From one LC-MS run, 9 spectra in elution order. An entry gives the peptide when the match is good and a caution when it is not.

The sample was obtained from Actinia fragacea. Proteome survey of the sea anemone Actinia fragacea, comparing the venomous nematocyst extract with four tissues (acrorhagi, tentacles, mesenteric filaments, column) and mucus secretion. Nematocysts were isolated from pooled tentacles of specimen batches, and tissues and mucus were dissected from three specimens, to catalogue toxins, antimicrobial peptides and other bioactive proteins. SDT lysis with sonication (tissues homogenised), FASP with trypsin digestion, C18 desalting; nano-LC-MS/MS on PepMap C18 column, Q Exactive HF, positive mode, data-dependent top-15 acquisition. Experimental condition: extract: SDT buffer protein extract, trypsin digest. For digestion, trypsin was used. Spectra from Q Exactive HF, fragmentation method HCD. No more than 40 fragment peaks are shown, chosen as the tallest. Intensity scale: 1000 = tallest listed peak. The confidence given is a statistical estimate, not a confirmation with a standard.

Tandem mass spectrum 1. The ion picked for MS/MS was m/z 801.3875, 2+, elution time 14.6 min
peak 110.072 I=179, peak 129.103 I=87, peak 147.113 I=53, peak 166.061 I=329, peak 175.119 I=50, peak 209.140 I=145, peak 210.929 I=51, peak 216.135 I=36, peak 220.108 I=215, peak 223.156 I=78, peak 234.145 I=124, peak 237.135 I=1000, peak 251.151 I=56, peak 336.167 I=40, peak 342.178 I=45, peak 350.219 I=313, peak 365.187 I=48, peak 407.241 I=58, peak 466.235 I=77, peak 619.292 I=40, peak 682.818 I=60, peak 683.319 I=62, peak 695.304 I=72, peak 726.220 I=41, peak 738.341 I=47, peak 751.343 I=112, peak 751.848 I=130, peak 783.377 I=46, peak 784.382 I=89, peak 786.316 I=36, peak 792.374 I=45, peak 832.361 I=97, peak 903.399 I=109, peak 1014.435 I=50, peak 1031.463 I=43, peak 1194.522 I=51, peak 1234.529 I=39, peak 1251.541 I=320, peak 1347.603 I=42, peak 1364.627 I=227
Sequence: VHIGYQAHNDTMSK as its M+1 isotope
P(correct): 99%
Mods: none; Intensity explained: 78%; Observed mass: 1600.760 Da (M+1 peak); Order not shown by the fragments: N9-D10
Peak assignments: 110.072 H immonium | 129.103 y(1)-H2O | 147.113 y(1) | 209.140 a(2) | 216.135 y(2)-H2O | 223.156 int. HI-CO | 234.145 y(2) | 237.135 b(2) | 251.151 int. HI | 350.219 b(3) | 365.187 y(3) | 407.241 b(4) | 466.235 y(4) | 682.818 y(12)^2 | 683.319 y(12)^2 isotope | 695.304 y(6) | 751.343 y(13)^2 | 751.848 y(13)^2 isotope | 792.374 prec-NH3^2 | 832.361 y(7) | 903.399 y(8) | 1014.435 y(9)-NH3 | 1031.463 y(9) | 1194.522 y(10) | 1251.541 y(11) | 1347.603 y(12)-NH3 | 1364.627 y(12)

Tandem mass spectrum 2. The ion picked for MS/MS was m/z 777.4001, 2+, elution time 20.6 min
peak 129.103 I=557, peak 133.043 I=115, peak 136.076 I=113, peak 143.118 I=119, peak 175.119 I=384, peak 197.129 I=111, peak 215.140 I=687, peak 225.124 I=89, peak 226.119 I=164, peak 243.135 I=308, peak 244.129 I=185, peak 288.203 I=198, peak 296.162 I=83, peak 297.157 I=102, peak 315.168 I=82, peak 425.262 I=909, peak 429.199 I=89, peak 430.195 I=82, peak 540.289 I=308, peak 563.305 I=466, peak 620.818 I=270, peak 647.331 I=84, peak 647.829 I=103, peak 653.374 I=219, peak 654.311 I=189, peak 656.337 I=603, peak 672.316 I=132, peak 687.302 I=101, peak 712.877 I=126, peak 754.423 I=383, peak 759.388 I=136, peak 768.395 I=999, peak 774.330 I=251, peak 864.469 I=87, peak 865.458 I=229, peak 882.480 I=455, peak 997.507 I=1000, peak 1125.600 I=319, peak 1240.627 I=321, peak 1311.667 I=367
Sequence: none found
Observed mass: 1552.786 Da

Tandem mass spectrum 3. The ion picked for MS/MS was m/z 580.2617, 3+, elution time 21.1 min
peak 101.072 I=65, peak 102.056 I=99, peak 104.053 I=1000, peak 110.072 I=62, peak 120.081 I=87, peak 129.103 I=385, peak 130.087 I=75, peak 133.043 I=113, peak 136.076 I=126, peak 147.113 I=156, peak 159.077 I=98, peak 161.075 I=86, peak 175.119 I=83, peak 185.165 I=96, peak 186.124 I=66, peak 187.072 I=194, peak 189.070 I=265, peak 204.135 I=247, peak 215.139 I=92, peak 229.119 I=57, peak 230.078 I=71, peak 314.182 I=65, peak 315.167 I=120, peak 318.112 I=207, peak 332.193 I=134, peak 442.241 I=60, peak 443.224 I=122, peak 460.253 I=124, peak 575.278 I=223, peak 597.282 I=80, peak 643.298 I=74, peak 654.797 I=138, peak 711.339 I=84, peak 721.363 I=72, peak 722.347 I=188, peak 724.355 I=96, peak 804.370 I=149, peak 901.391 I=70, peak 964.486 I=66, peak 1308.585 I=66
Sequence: MGEIDNDNKFN(deam)QQGK
P(correct): 98%
Mods: deamidation on N11; Intensity explained: 84%; Observed mass: 1737.763 Da; Order not shown by the fragments: N6-D7, N8-K9
Peak assignments: 101.072 Q immonium | 102.056 E immonium | 104.053 M immonium | 120.081 F immonium | 129.103 y(1)-H2O | 130.087 y(1)-NH3 | 147.113 y(1) | 159.077 int. GE-CO | 161.075 a(2) | 186.124 y(2)-H2O | 187.072 int. GE | 189.070 b(2) | 204.135 y(2) | 229.119 int. ID | 230.078 int. DN | 314.182 y(3)-H2O | 315.167 y(3)-NH3 | 318.112 b(3) | 332.193 y(3) | 442.241 y(4)-H2O | 443.224 y(4)-NH3 | 460.253 y(4) | 575.278 y(5) | 597.282 y(10)^2 | 654.797 y(11)^2 | 711.339 y(12)^2 | 722.347 y(6) | 804.370 y(14)^2 | 964.486 y(8) | 1308.585 y(11)

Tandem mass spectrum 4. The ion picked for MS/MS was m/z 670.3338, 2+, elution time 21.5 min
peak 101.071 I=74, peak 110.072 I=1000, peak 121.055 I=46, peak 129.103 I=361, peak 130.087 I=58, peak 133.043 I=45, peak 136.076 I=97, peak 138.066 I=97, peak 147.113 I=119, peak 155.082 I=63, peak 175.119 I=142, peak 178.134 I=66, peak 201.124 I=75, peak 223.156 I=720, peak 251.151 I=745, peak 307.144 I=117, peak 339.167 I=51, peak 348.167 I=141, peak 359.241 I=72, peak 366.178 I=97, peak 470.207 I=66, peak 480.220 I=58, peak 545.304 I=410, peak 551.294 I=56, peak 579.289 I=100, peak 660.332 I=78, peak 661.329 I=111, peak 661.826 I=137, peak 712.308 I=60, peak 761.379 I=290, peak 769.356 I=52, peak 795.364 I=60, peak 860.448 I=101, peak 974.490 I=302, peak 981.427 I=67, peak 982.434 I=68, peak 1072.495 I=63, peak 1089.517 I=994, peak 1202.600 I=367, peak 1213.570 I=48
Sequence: unassigned
Observed mass: 1338.653 Da

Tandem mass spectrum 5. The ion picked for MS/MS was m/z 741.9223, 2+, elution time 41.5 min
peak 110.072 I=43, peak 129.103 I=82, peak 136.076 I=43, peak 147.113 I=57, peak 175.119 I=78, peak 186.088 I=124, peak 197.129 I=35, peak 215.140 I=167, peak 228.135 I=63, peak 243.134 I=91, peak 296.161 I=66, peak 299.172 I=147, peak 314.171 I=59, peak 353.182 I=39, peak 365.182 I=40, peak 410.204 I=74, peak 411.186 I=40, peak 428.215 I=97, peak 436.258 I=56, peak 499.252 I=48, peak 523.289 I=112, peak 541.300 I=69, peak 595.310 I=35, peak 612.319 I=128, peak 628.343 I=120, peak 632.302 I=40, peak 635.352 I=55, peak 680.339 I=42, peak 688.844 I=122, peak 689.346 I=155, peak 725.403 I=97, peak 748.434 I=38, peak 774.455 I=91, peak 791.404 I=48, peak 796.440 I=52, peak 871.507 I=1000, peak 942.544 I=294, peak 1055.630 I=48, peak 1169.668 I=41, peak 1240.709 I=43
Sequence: EIANLAPPTMK(cam)IK
P(correct): 65%
Lower-ranked matches: EIANLAPPTM(cam)KIK - 5%; something else - 30%
Observed mass: 1481.830 Da
Peak assignments for the first candidate: 129.103 y(1)-H2O | 147.113 y(1) | 186.088 int. AN | 215.140 a(2) | 228.135 int. NL | 243.134 b(2) | 296.161 b(3)-H2O | 299.172 int. IAN | 314.171 b(3) | 410.204 b(4)-H2O | 411.186 b(4)-NH3 | 428.215 b(4) | 436.258 y(7)^2 | 523.289 b(5)-H2O | 541.300 b(5) | 595.310 b(6)-NH3 | 612.319 int. PPTMK(cam) | 725.403 int. PPTMK(cam)I | 774.455 y(6) | 871.507 y(7) | 942.544 y(8) | 1055.630 y(9) | 1169.668 y(10) | 1240.709 y(11)

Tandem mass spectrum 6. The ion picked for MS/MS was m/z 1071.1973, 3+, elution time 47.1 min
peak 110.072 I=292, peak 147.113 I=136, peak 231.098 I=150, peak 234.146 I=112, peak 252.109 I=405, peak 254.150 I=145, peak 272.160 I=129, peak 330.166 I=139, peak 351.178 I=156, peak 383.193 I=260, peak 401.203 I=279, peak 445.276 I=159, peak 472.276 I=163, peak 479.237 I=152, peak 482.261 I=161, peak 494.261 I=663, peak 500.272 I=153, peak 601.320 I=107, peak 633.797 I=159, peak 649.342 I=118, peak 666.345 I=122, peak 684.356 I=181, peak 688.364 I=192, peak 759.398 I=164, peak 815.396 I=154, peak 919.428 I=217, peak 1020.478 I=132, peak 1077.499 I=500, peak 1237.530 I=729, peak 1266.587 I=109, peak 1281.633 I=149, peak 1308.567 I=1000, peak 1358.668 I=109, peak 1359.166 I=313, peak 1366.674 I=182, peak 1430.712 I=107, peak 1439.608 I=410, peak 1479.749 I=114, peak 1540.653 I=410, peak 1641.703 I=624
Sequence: HNVQGLGESC(cam)IALVQSAGAVQN(deam)RPNDPYSK as its M+1 isotope
P(correct): 35%
Lower-ranked matches: HNVQGLGESC(cam)IALVQSAGAVQNRPN(deam)DPYSK as its M+1 isotope - 25%; HNVQGLGESC(cam)IALVQSAGAVQ(deam)NRPNDPYSK as its M+1 isotope - 15%; HNVQGLGESC(cam)IALVQ(deam)SAGAVQNRPNDPYSK as its M+1 isotope - 10%; something else - 15%
Observed mass: 3210.570 Da (M+1 peak)
Peak assignments for the first candidate: 110.072 H immonium | 147.113 y(1) | 234.146 y(2) | 252.109 b(2) | 351.178 b(3) | 479.237 b(4) | 494.261 y(4) | 633.797 b(12)^2 | 649.342 b(6) | 1266.587 b(12) | 1359.166 b(26)^2 | 1366.674 y(26)^2 | 1430.712 y(27)^2

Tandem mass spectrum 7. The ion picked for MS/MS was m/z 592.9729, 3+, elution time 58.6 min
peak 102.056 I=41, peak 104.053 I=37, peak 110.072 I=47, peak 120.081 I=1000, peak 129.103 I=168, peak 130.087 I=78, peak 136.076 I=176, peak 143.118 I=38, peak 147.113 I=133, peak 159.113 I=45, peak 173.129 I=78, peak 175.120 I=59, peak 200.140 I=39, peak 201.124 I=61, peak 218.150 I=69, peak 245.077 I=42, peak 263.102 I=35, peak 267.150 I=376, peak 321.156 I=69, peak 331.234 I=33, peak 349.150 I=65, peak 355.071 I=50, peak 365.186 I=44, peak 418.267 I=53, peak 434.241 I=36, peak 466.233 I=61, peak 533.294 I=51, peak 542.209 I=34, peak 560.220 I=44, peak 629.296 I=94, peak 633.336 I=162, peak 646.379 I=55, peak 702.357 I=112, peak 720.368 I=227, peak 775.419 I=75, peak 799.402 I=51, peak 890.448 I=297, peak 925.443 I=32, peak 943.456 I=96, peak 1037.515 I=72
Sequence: RFTLDSLGSGLYTSMK as its M+1 isotope
P(correct): 99%
Mods: none; Intensity explained: 60%; Observed mass: 1775.897 Da (M+1 peak); Order not shown by the fragments: R1-D5, G8-S9, G10-L11, S14-M15
Peak assignments: 104.053 M immonium | 120.081 F immonium | 129.103 y(1)-H2O | 130.087 y(1)-NH3 | 136.076 Y immonium | 147.113 y(1) | 173.129 int. SL-CO | 201.124 int. SL | 365.186 y(3) | 466.233 y(4) | 629.296 y(5) | 633.336 b(5) | 702.357 b(6)-H2O | 720.368 b(6) | 799.402 y(7) | 925.443 y(9)-H2O | 943.456 y(9)

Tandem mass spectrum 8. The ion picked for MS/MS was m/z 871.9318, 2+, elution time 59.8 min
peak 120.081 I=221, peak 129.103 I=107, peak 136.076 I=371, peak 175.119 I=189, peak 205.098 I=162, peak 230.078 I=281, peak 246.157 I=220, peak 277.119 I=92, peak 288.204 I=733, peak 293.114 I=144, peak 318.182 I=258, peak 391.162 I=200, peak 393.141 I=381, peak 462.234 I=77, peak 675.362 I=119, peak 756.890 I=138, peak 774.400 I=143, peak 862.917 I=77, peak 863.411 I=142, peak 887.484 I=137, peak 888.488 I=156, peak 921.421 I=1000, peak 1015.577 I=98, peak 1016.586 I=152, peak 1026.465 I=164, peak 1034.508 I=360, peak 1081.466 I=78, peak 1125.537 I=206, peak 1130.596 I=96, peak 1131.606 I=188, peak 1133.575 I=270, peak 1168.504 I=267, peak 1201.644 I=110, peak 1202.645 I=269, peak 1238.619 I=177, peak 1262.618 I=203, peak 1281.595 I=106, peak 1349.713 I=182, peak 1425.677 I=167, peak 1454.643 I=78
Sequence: FENIIVYC(cam)TQEIGR as its M+1 isotope
P(correct): 98%
Mods: carbamidomethylation on C8; Intensity explained: 22%; Observed mass: 1741.849 Da (M+1 peak); Order not shown by the fragments: F1-E2, C8-G13
Peak assignments: 120.081 F immonium | 136.076 Y immonium | 175.119 y(1) | 277.119 b(2) | 391.162 b(3) | 862.917 prec-NH3^2 | 863.411 y(7) | 1026.465 y(8) | 1125.537 y(9) | 1238.619 y(10)

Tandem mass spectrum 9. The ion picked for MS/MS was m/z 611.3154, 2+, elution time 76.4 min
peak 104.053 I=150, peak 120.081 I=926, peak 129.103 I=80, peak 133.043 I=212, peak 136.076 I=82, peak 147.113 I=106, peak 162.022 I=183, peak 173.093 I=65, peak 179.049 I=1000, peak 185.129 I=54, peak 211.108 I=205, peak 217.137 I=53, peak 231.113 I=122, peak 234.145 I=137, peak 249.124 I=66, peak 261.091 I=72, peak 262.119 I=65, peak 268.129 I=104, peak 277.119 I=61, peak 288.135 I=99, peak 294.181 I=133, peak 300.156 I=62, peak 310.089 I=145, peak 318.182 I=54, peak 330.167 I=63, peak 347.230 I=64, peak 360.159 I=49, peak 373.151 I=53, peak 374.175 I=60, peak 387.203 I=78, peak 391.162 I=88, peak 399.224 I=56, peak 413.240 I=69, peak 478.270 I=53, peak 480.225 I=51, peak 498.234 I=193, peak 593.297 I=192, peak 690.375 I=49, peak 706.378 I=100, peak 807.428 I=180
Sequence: LN(-nh3)GFTIDMISK
P(correct): 75%
Lower-ranked matches: something else - 25%
Observed mass: 1220.616 Da
Peak assignments: 104.053 M immonium | 120.081 F immonium | 129.103 y(1)-H2O | 147.113 y(1) | 211.108 b(2) | 231.113 int. FT-H2O | 234.145 y(2) | 249.124 int. FT | 268.129 b(3) | 330.167 int. TID | 347.230 y(3) | 360.159 int. IDM | 478.270 y(4) | 498.234 b(5)-H2O | 593.297 y(5) | 706.378 y(6) | 807.428 y(7)